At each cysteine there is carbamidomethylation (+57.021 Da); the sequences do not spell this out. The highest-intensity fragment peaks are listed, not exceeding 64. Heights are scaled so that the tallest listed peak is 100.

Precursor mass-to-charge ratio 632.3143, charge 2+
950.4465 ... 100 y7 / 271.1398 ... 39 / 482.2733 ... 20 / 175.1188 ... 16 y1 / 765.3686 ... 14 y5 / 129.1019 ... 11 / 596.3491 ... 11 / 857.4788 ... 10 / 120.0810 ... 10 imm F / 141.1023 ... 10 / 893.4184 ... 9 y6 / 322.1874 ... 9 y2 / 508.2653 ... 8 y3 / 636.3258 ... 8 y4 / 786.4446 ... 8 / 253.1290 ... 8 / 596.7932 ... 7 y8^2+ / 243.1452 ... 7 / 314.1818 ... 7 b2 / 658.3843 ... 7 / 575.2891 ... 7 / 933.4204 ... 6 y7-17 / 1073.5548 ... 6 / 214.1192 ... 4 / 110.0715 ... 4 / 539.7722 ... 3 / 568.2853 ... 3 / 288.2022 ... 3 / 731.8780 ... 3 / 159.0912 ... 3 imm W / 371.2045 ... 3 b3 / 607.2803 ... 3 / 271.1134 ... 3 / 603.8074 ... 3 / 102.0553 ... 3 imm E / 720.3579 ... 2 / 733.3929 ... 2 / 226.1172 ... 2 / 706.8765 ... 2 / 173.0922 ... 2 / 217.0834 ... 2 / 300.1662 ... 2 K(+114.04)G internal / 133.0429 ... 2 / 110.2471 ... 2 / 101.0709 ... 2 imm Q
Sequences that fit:
* AK(+114.04)GQEQWFR [99%]
Mods: a diglycine remnant of ubiquitin on K2
Formula: C56H82N18O16
Calculated mass: 1262.6156 Da
Error: -1.2 ppm
Bond coverage: 8 of 8
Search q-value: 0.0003
Residues whose order the peaks leave open: none

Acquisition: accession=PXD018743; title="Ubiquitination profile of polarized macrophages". Organism: Mus musculus. Urea lysis, DTT reduction, iodoacetamide alkylation, trypsin digestion, C18 desalting, K-ε-GG antibody enrichment (PTMScan); nanoLC on 30 cm C18 column, Q Exactive Plus data-dependent top 10, positive mode. Conditions of this sample: material: macrophages; treatment: vehicle (PBS); extract: K-ε-GG ubiquitin remnant peptide enrichment. Enzymatic digestion was performed using trypsin. Ions fragmented via HCD.